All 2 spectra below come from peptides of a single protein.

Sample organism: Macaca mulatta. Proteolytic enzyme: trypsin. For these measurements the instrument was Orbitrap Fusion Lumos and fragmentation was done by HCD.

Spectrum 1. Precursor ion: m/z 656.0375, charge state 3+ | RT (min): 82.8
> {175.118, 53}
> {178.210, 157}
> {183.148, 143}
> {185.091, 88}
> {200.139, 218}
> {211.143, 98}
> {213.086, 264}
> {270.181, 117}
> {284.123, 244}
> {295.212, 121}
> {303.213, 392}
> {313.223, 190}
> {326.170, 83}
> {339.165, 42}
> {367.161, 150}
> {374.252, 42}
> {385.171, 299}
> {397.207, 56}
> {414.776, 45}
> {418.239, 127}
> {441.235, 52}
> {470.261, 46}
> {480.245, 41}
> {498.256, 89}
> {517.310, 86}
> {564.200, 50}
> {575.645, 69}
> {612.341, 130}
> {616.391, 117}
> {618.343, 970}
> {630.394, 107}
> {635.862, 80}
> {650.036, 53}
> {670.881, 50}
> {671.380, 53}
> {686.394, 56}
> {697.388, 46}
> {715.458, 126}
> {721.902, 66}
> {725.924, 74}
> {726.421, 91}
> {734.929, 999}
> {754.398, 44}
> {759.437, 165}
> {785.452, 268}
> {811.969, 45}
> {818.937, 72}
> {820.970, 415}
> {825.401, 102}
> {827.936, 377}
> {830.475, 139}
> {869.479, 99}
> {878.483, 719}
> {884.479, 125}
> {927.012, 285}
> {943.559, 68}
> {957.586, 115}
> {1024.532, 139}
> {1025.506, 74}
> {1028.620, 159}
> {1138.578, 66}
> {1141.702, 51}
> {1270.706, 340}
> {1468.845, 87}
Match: LPDATPTELAELVNKRAK (confidence 99%)
Peak identities: 374.252 (y3 +RAK), 616.391 (y5 +NK), 715.458 (y6 +V), 414.776 (y7 2+ +L), 957.586 (y8 +E), 1028.620 (y9 +A), 1141.702 (y10 +L), 686.394 (y12 2+ +TE), 1468.845 (y13 +P), 734.929 (y13 2+), 785.452 (y14 2+ +T), 820.970 (y15 2+ +A), 878.483 (y16 2+ +D), 927.012 (y17 2+ +P), 618.343 (y17 3+), 211.143 (b2 +LP), 326.170 (b3 +D), 397.207 (b4 +A), 498.256 (b5 +T), 825.401 (b8 +PTE), 1138.578 (b11 +LAE), 200.139 (y2-H2O), 725.924 (y13-H2O 2+), 726.421 (y13-NH3 2+), 811.969 (y15-H2O 2+), 869.479 (y16-H2O 2+), 480.245 (b5-H2O), 183.148 (a2), 470.261 (a5), 650.036 (precursor-H2O 3+), 185.091 (int PD-CO), 213.086 (int PD), 284.123 (int PDA), 385.171 (int PDAT), 441.235 (int PTEL)

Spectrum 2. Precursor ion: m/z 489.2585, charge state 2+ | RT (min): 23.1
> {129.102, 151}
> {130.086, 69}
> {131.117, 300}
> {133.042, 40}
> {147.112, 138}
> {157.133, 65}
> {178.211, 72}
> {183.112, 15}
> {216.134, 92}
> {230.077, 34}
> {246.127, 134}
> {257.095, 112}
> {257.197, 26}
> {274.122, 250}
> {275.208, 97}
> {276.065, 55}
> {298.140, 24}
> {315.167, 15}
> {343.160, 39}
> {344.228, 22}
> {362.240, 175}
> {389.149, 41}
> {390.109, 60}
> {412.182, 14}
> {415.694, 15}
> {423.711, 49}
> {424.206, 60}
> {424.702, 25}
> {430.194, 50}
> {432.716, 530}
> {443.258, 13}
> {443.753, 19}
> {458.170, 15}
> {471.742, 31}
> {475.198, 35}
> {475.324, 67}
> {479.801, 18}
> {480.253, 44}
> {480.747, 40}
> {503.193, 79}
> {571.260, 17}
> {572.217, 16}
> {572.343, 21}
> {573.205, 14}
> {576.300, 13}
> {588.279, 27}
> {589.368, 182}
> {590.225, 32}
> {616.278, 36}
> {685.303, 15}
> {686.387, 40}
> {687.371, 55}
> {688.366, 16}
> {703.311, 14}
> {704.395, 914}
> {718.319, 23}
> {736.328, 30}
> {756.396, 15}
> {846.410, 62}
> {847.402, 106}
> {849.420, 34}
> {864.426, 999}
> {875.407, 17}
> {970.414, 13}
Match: LC(+57.02)DNLSKK (confidence 99%)
Peak identities: 147.112 (y1 +K), 275.208 (y2 +K), 362.240 (y3 +S), 475.324 (y4 +L), 589.368 (y5 +N), 704.395 (y6 +D), 864.426 (y7 +C(+57.02)), 432.716 (y7 2+), 274.122 (b2 +LC(+57.02)), 389.149 (b3 +D), 503.193 (b4 +N), 616.278 (b5 +L), 703.311 (b6 +S), 129.102 (y1-H2O), 130.086 (y1-NH3), 257.197 (y2-H2O), 344.228 (y3-H2O), 572.343 (y5-NH3), 686.387 (y6-H2O), 687.371 (y6-NH3), 846.410 (y7-H2O), 847.402 (y7-NH3), 423.711 (y7-H2O 2+), 424.206 (y7-NH3 2+), 685.303 (b6-H2O), 246.127 (a2), 475.198 (a4), 588.279 (a5), 480.253 (precursor-H2O 2+), 480.747 (precursor-NH3 2+), 216.134 (int SK), 230.077 (int DN), 276.065 (int C(+57.02)D), 315.167 (int NLS), 343.160 (int DNL), 390.109 (int C(+57.02)DN), 430.194 (int DNLS), 133.042 (Imm-C(cam))

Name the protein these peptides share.
Vitamin D-binding protein (GC, F6WR51).

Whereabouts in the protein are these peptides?
LCDNLSKK (301-308), LPDATPTELAELVNKRAK (446-463).

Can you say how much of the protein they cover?
26 of 509 amino acid residues (5%).